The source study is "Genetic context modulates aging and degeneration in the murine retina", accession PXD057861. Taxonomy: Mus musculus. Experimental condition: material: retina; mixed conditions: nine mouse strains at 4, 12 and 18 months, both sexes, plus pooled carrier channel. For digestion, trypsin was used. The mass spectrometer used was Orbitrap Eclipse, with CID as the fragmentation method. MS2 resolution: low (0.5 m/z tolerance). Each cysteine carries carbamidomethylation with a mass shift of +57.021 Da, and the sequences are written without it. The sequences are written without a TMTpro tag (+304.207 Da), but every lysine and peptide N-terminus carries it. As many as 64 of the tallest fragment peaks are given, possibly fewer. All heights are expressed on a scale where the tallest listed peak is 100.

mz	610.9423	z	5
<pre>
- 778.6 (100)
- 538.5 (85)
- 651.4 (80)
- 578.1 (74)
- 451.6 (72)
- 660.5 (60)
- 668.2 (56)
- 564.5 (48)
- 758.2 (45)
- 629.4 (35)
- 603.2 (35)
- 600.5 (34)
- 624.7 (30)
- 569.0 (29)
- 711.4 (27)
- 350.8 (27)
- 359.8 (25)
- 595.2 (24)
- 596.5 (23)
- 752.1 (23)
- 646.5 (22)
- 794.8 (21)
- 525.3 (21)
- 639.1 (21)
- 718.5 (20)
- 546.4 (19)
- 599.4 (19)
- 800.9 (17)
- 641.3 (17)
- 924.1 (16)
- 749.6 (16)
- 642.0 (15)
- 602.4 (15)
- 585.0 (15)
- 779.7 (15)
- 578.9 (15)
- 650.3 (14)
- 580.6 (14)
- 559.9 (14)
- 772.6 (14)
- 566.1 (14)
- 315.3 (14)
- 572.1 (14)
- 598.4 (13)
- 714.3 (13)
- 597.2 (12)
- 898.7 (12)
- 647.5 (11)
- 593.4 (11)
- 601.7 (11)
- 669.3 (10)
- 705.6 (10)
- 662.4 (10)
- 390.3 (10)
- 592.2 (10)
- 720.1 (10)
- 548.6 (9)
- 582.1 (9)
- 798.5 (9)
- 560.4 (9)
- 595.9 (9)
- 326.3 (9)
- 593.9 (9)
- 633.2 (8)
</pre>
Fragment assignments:
y1 +K 451.6
y2 +S 538.5
y3 +L 651.4
y8^2 603.2
y9^2 +D 660.5
y12^3 +SYK 668.2
y15^3 +SDE 778.6
b2 +LQ 546.4
b4 +TA 718.5
b11^2 924.1
a1 or y4^2 390.3
Interpretation: LQTASDESYKDPTNIQLSK, confident
Monoisotopic mass: 3049.6753 Da
Precursor mass error: -0.1 ppm
Protein match: Spectrin alpha chain, non-erythrocytic 1 (Sptan1, A3KGU9)
Protein's organism: Mus musculus
Measured neutral mass: 3049.675 Da
Stretches of unproven order: L1-Q2, T3-A4, S5-E7, S8-K10, P12-Q16